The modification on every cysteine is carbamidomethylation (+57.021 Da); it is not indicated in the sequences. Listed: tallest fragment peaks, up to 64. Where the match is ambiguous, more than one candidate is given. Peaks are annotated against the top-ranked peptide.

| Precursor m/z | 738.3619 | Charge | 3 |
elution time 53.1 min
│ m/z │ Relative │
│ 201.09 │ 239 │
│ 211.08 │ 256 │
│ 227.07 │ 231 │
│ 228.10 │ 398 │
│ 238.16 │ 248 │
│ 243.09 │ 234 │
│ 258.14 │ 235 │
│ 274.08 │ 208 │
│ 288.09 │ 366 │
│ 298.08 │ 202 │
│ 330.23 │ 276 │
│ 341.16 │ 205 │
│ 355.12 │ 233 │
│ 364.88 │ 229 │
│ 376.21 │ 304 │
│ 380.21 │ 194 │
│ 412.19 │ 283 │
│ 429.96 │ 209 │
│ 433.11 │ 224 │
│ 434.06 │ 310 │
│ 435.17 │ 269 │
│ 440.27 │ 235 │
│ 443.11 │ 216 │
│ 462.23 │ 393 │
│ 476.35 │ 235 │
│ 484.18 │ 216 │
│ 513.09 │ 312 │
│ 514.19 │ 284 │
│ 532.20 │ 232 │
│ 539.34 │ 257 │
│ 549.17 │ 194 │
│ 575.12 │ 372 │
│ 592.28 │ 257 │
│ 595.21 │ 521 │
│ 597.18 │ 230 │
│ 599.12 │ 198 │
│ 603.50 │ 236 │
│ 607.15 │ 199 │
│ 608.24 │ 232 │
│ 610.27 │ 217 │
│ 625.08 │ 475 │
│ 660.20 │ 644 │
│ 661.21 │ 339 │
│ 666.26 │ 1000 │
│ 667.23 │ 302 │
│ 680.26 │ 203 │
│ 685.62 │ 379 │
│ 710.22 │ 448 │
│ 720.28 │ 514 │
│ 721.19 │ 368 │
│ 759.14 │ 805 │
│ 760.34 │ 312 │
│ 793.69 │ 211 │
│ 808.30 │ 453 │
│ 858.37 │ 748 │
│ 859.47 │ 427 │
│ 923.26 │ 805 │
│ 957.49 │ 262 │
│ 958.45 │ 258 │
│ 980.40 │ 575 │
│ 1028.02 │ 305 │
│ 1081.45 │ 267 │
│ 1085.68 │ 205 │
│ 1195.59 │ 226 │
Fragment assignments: 288.09 -> y2 +IR, 435.17 -> y3 +F, 595.21 -> y4 +C, 666.26 -> y5 +A, 808.30 -> y7 +AA, 923.26 -> y8 +D, 462.23 -> y8++, 980.40 -> y9 +G, 1081.45 -> y10 +T, 1195.59 -> y11 +N, 228.10 -> b3 +GVA, 592.28 -> b6 +SNY, 532.20 -> y10-H2O++, 575.12 -> b6-NH3, 608.24 -> b12-H2O++, 298.08 -> y4++ or b4-NH3, 667.23 -> y5 isotope
Best match: GVASNYLAELNTGDAAACFIR - very strong, 99%
Modifications: only the fixed ones
Calculated mass: 2212.0583 Da
Share of listed intensity explained: 33%
Bond coverage: 11 of 20
Protein match: Bifunctional cytochrome P450/NADPH--P450 reductase 2 (cypB, O08336)
Taxon: Bacillus subtilis
Precursor neutral mass: 2212.064 Da
Order not shown by the fragments: G1-A3, S4-Y6, L7-L10, I20-R21

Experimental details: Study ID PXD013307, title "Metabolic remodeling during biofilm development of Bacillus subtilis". Organism(s): Bacillus subtilis subsp. subtilis NCIB 3610 = ATCC 6051 = DSM 10. Cell pellets lysed in 6 M guanidine HCl with heating, methanol precipitation, reduction/alkylation (TCEP/CAA) in urea, overnight trypsin digestion, Strata-X desalting; peptides analysed by nanoLC-MS/MS on Orbitrap instruments. Sample conditions: strain: NCIB 3610; material: pellicle biofilm cells; time: 28 h. Proteins were subjected to digestion with trypsin. Precursor fragmentation: HCD. Low-resolution MS/MS; allow 0.5 m/z on fragment masses.